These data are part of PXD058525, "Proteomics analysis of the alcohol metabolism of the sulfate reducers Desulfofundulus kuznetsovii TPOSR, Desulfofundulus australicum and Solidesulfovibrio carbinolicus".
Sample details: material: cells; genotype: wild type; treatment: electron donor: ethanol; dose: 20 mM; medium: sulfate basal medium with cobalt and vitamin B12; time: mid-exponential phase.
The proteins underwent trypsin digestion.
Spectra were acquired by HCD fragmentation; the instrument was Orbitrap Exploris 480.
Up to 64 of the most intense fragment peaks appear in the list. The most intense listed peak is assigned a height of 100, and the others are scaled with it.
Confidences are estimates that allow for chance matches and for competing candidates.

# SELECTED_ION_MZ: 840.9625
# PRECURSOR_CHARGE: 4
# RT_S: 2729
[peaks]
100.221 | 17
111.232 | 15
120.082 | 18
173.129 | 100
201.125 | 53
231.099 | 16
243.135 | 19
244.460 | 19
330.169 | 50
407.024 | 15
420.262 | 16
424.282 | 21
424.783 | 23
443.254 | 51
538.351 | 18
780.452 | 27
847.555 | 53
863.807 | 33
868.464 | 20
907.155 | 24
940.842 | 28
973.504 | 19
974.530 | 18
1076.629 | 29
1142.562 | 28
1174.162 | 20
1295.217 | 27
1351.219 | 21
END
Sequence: SIELVTEGGETELDKTVIEQLNDPLVHLLR (highly likely)
Precursor mass error: +11.4 ppm | Cleavages seen: 8 of 29 | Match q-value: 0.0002 | From protein: Chemotaxis protein CheA (C3Y92_01645, A0A4V0YQE4)
Labelled peaks:
  538.351 y(4)
  847.555 y(7)
  424.282 y(7)^2
  1076.629 y(9)
  780.452 y(13)^2
  1295.217 y(23)^2
  863.807 y(23)^3
  201.125 b(2)
  330.169 b(3)
  443.254 b(4)
  1351.219 y(24)-NH3^2
  173.129 a(2)
  231.099 internal TE
  243.135 internal IE